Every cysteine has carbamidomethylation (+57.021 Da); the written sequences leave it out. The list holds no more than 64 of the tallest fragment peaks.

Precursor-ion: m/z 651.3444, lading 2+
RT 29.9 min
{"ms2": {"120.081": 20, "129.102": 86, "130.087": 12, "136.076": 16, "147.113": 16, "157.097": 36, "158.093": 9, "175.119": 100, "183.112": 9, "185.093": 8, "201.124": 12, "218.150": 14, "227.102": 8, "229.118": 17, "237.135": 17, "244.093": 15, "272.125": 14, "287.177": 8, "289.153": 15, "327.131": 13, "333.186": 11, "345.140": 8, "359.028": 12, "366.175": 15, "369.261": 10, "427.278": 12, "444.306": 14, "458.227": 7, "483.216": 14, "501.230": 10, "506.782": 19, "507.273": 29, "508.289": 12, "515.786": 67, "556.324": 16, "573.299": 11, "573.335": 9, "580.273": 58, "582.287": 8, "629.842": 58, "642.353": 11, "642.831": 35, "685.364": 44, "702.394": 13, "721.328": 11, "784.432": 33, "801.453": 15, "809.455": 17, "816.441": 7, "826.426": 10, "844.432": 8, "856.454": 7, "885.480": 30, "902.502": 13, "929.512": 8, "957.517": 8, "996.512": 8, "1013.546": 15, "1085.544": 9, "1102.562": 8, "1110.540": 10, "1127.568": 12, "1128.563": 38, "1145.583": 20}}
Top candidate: (+43.01)-IDQTVEELRR
Assignment confidence: very likely
PTMs: carbamylation on the N-terminus
Elemental formula: C53H92N18O20
Mass error: +0.6 ppm
Matched intensity: 66%
Cleavages seen: 8 of 9
From protein: Apolipoprotein A-IV (APOA4, P06727)
Protein positions: 212-221
Organism: Homo sapiens
Observed mass: 1300.674 Da
Residues the ladder does not order: L8-R9
Peaks accounted for: 129.102 -> a1 | 157.097 -> b1 | 158.093 -> y1-NH3 | 175.119 -> y1 | 183.112 -> internal-TV-H2O | 201.124 -> internal-TV | 229.118 -> internal-VE | 244.093 -> internal-DQ | 272.125 -> b2 | 327.131 -> internal-DQT-H2O | 345.140 -> internal-DQT | 427.278 -> y3-NH3 | 444.306 -> y3 | 458.227 -> internal-QTVE | 483.216 -> b4-H2O | 501.230 -> b4 | 506.782 -> y8-H2O++ | 507.273 -> y8-NH3++ | 515.786 -> y8++ | 556.324 -> y4-NH3 | 573.299 -> y9++ | 573.335 -> y4 | 582.287 -> b5-H2O | 642.831 -> prec-NH3++ | 685.364 -> y5-NH3 | 702.394 -> y5 | 784.432 -> y6-NH3 | 801.453 -> y6 | 885.480 -> y7-NH3 | 902.502 -> y7 | 1013.546 -> y8-NH3 | 1110.540 -> b9-NH3 | 1127.568 -> b9 | 1128.563 -> y9-NH3 | 1145.583 -> y9

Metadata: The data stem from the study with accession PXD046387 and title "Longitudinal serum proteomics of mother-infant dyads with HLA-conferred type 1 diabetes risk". In terms of species, the sample is from Homo sapiens. Sample conditions: material: serum; clinical group: HLA-conferred type 1 diabetes risk. Protease used: trypsin. Mass spectrometer Q Exactive HF, fragmentation HCD.